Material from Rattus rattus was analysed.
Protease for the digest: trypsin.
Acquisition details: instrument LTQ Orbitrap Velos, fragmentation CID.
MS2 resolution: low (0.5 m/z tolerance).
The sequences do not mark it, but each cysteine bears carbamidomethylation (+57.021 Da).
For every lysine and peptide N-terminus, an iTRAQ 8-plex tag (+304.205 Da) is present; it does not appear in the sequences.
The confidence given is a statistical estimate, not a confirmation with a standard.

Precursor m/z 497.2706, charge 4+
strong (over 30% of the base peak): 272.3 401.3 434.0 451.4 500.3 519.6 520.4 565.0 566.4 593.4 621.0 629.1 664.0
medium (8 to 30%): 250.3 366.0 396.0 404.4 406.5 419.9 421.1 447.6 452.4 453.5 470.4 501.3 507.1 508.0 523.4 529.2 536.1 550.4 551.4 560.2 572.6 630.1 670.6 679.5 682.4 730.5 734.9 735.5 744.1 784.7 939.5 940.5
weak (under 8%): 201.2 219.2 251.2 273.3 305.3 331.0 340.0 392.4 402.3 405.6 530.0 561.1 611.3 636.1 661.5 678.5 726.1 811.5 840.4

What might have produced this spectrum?
1) EKFDGATEVEPR: 0.90

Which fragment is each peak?
272.3 y2 +PR | 201.2 y3^2+ +E | 500.3 y4 +V | 730.5 y6 +TE | 366.0 y6^2+ | 434.0 b2^2+ +EK | 565.0 b4^2+ +FD | 593.4 b5^2+ +G | 679.5 b7^2+ +AT | 744.1 b8^2+ +E | 611.3 y5-18 | 840.4 y8-18 | 670.6 b7-18^2+ | 734.9 b8-18^2+ | 401.3 y3 or y7^2+ | 629.1 b6^2+ or y5 | 501.3 y4 iso1

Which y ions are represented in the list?
y2, y3, y4 and y6.

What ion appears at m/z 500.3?
The peak at m/z 500.3 comes from y4, that is, the last 4 residues (VEPR), charge 1+.